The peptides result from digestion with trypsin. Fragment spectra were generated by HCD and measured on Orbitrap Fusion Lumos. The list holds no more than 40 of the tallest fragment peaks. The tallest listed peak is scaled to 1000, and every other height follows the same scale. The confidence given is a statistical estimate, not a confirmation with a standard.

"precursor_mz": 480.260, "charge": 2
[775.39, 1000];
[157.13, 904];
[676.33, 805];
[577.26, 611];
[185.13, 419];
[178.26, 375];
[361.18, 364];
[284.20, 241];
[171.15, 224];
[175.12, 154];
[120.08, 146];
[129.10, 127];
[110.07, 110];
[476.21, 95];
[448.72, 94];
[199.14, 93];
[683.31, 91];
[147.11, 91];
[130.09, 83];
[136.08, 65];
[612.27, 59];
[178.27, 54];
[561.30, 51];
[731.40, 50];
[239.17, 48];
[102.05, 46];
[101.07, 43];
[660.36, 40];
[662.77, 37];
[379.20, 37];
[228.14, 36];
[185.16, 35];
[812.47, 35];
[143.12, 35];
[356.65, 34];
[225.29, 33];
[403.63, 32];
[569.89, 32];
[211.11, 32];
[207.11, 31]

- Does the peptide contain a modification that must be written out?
  No, nothing to report.

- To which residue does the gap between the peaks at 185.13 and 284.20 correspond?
  They sit 99.07 apart, and that matches valine (V) (residue mass 99.07).

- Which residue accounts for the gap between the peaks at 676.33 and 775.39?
  That is a gap of 99.06, so it matches valine (V) (residue mass 99.07).

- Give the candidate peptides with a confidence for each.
  AIVVTDGER - 99%

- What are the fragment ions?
  175.12 -> y1; 361.18 -> y3; 476.21 -> y4; 577.26 -> y5; 676.33 -> y6; 775.39 -> y7; 185.13 -> b2; 284.20 -> b3; 379.20 -> y7-H2O 2+; 157.13 -> a2; 171.15 -> internal VV-CO; 199.14 -> internal VV; 102.05 -> immonium E

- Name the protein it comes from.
  Malic enzyme (ME1, A0A096NUI3, Papio anubis), residues 147 to 155.

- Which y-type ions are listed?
  y1, y3, y4, y5, y6 and y7.